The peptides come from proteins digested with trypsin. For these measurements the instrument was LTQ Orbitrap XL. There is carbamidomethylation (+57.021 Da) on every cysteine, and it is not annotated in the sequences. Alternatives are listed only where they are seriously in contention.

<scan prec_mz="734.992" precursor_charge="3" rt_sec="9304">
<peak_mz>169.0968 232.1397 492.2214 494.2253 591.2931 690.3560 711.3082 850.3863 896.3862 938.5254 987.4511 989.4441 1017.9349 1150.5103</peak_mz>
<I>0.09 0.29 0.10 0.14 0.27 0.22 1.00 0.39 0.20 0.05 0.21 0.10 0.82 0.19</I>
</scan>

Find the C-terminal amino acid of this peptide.
Arginine, i.e. R.

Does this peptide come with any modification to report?
No modification to report.

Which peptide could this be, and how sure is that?
APGGEGFNHWYHCVVMEGR
Probability correct: 99%

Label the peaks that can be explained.
232.1397 y2, 492.2214 y4, 591.2931 y5, 690.3560 y6, 850.3863 y7, 987.4511 y8, 494.2253 y8(2+), 1150.5103 y9, 896.3862 y14(2+), 1017.9349 y17(2+), 711.3082 y18(3+), 169.0968 b2